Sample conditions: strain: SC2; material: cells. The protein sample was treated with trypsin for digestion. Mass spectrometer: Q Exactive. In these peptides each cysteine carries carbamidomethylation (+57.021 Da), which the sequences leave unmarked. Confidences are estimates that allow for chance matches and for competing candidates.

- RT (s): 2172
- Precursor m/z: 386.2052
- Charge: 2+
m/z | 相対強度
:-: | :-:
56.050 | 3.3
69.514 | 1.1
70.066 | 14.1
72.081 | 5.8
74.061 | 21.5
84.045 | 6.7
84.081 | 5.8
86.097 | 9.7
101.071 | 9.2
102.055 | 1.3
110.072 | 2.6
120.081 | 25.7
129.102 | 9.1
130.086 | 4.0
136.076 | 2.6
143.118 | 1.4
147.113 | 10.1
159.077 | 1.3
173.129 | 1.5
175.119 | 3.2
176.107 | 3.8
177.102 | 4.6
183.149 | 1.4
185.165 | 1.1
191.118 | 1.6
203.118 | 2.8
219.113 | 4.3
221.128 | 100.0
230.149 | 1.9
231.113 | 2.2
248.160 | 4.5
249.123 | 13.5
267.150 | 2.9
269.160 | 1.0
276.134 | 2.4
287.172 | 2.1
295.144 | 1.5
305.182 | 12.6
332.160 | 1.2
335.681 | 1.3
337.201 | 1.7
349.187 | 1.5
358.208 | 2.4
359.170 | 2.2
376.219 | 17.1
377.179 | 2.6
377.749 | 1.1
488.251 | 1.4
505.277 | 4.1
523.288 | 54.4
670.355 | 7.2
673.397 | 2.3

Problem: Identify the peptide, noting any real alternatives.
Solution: TFFAGTK - high

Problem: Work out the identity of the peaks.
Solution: y1 (147.113), y2 (248.160), y3 (305.182), y4 (376.219), y5 (523.288), y6 (670.355), y6^2 (335.681), b2 (249.123), y1-18 (129.102), y1-17 (130.086), y2-18 (230.149), y3-18 (287.172), y4-18 (358.208), y5-18 (505.277), b2-18 (231.113), a1 (74.061), a2 (221.128), int GT (159.077), int FA-28 (191.118), int FA (219.113), int FF-28 (267.150), int FAG (276.134), int FF (295.144), int FAGT (377.179), K-17 immonium (84.081), F immonium (120.081)

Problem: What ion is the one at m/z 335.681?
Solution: It is y6^2 at m/z 335.681: the last 6 residues (FFAGTK), charge 2+.

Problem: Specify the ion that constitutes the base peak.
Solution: That peak, m/z 221.128, is a2: the first 2 residues (TF), charge 1+, minus CO.

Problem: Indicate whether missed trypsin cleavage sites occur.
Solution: There are none.